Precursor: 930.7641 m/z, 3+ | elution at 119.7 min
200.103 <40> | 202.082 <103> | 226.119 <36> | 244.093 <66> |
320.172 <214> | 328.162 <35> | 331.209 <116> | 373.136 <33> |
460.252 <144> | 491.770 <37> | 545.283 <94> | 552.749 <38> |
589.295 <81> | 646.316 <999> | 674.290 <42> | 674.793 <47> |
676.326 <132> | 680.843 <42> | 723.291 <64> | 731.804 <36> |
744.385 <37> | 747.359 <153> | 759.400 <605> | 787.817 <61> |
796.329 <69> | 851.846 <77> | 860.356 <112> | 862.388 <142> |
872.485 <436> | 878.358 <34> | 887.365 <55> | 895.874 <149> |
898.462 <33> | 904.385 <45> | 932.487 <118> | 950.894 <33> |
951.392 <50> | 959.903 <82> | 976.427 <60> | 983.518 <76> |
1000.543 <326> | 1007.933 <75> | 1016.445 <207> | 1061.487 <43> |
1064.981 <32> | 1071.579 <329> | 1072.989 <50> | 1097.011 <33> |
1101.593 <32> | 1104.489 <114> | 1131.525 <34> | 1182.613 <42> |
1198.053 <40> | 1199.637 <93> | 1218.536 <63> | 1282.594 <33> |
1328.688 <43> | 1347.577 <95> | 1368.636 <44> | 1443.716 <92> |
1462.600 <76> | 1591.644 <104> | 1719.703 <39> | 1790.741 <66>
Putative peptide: RYPQMADNQNEDEQAQLLGEEGVR
Probability correct: 0.99
Calculated monoisotopic mass: 2789.2675 Da
Mass error: +1.1 ppm
Bond coverage: 19 of 23
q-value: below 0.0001
Source protein: V-type proton ATPase subunit a (Vha100-1, Q9XZ10)
Residues: 160-183
Measured neutral mass: 2789.270 Da
Stretches of unproven order: R1-Y2, P3-Q4, G22-R24
Matched peaks:
646.316: y6
759.400: y7
872.485: y8
1071.579: y10
1000.543: y9
320.172: b2
1016.445: b17^2
747.359: b6
895.874: b15^2
460.252: y4
862.388: b7
676.326: b5
331.209: y3
1104.489: b9
860.356: b14^2
1591.644: b13
1347.577: b11
545.283: b4
1199.637: y11
1443.716: y13
959.903: b16^2
589.295: y5
851.846: b14-NH3^2
1462.600: b12
983.518: y9-NH3
1007.933: b17-NH3^2
796.329: b13^2
244.093: internal NE
1790.741: b15
723.291: b12-NH3^2
1218.536: b10
787.817: b13-NH3^2
976.427: b8
887.365: b15-NH3^2
1072.989: b18^2
951.392: b16-NH3^2
674.793: b11^2 iso1
1328.688: y12
674.290: b11^2
1182.613: y11-NH3
200.103: internal QA
1719.703: b14
552.749: b9^2
491.770: y9-H2O^2
226.119: internal PQ
731.804: b12^2
328.162: internal QAQ
950.894: b16-H2O^2
373.136: internal DEQ

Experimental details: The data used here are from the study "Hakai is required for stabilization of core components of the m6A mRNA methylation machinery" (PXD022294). Biological source: Drosophila melanogaster. Sample details: strain: S2R+; material: cells; genotype: control knockdown (lacZ dsRNA). Cleavage enzyme: trypsin. Recorded with HCD fragmentation (instrument: Q Exactive Plus).